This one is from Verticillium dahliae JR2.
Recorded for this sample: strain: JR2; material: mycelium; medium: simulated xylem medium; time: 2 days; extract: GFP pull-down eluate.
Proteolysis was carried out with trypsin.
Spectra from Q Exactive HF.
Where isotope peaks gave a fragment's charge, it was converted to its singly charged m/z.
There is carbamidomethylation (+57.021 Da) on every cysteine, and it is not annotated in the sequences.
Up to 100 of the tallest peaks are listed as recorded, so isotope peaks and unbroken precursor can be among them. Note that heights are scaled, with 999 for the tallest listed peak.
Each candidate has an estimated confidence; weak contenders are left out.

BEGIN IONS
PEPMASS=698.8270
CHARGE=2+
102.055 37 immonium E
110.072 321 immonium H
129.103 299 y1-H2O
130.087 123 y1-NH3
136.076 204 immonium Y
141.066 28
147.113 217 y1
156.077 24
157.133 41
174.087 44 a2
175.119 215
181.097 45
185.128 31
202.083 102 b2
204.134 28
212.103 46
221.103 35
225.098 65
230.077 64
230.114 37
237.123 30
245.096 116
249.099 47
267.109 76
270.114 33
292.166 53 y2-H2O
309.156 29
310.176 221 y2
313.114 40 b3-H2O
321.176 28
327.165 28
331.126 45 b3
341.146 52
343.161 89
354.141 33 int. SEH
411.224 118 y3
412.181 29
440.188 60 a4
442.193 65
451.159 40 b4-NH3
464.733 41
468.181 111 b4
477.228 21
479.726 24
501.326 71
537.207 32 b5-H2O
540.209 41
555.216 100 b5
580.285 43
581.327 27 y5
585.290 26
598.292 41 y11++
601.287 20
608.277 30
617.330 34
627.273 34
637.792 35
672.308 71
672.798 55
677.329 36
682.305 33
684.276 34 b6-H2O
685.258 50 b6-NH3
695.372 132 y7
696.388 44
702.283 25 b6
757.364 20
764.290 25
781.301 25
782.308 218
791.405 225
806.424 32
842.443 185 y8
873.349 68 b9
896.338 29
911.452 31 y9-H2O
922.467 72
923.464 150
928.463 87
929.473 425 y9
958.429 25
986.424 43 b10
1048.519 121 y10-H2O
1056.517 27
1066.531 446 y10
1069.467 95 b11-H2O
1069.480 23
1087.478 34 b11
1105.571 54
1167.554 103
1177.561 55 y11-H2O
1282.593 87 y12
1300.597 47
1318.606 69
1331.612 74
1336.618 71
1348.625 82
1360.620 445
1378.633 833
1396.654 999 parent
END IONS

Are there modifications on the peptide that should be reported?
No, nothing to report.

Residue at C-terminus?
K (lysine).

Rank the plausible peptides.
NSEHSFGGGLTYK, probability 0.99

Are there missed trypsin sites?
It has none.

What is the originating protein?
Formamidase (BJF96_g9015, A0AA44WEL1), residues 424 to 436 (not unique: other genes encoding it, 1).

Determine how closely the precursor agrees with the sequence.
The m/z should be 698.8282 in theory, so the error is -1.7 ppm.

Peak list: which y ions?
y1, y2, y3, y5, y7, y8, y9, y10, y11 and y12.